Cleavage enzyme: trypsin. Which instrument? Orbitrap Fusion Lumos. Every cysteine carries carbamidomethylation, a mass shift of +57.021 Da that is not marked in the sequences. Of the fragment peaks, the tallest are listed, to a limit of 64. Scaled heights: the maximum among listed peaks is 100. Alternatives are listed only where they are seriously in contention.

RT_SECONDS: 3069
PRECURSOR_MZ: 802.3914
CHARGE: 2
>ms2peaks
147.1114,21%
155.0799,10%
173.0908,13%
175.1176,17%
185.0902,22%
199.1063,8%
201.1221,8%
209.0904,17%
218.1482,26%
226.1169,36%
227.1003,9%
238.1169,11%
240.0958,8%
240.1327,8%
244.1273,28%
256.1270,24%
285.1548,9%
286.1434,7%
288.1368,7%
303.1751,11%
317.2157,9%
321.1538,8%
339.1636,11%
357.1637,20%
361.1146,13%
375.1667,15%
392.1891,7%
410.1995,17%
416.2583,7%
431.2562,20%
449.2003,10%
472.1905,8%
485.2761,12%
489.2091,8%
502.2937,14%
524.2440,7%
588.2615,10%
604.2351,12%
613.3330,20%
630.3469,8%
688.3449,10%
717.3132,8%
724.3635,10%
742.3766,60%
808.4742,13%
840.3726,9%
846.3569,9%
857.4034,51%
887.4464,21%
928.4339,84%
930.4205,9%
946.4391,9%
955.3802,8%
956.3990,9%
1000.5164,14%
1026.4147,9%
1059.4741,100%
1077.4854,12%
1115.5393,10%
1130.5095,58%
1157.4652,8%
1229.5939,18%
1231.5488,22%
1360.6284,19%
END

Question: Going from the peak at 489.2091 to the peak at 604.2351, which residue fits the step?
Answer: The gap amounts to 115.0260; the matching residue is aspartate (D) at residue mass 115.0269.

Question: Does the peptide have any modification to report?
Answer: The answer is no.

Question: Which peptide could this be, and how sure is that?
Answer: DKMNDLEQQANVAK, 0.99

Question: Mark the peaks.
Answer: 147.1114 [y1], 218.1482 [y2], 317.2157 [y3], 431.2562 [y4], 502.2937 [y5], 630.3469 [y6], 887.4464 [y8], 1229.5939 [y11], 1360.6284 [y12], 244.1273 [b2], 375.1667 [b3], 489.2091 [b4], 604.2351 [b5], 717.3132 [b6], 846.3569 [b7], 201.1221 [y2-17], 613.3330 [y6-17], 226.1169 [b2-18], 227.1003 [b2-17], 956.3990 [b8-18], 285.1548 [int ANV], 361.1146 [int MND]